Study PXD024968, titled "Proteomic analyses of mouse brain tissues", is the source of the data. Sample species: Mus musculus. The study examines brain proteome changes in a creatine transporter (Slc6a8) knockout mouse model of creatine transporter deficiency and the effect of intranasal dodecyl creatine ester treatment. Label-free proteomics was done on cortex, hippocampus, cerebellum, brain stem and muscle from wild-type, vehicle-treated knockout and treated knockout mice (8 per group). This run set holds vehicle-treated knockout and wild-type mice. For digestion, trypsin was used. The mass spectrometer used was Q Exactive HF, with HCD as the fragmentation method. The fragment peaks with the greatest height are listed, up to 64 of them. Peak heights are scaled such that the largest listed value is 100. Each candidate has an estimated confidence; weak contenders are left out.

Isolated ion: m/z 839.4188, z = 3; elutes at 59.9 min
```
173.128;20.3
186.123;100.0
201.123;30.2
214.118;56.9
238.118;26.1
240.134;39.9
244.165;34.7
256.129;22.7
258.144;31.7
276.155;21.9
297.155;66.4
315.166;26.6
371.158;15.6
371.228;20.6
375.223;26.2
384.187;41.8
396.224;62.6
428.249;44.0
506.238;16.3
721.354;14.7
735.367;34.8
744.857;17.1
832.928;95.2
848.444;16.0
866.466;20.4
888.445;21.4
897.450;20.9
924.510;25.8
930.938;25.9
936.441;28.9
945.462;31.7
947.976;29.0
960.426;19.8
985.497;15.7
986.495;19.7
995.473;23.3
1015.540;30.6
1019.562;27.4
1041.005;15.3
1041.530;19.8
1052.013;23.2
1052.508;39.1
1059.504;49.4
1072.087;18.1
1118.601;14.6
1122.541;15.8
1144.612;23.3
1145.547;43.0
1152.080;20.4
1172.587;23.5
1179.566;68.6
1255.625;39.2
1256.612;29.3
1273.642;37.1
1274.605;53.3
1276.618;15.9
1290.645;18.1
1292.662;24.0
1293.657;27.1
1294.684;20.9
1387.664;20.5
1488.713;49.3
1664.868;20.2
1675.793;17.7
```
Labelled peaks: 244.165 [y(2) +PK] | 428.249 [y(4) +PS] | 735.367 [y(7) +SGY] | 848.444 [y(8) +I] | 985.497 [y(9) +H] | 1145.547 [y(10) +C(cam)] | 1274.605 [y(11) +E] | 1387.664 [y(12) +L] | 1488.713 [y(13) +T] | 744.857 [y(13)++] | 930.938 [y(17)++] | 995.473 [y(18)++ +E] | 1052.013 [y(19)++ +I] | 1152.080 [y(21)++ +TV] | 214.118 [b(2) +NV] | 315.166 [b(3) +T] | 297.155 [b(3)-H2O] | 396.224 [b(4)-H2O] | 186.123 [a(2)] | 240.134 [int(ISG-H2O)] | 258.144 [int(ISG)] | 1052.508 [y(19)++ isotope]
Call: NVTVIEGESVTLEC(cam)HISGYPSPK
Assignment confidence: near certain
Alternatives: none in contention
Mods: carbamidomethylation on C14
Elemental formula: C109H174N28O38S
Backbone bonds with an ion: 14 of 22
From protein: Titin (Ttn, A2ASS6)
Organism: Mus musculus
Measured neutral mass: 2515.235 Da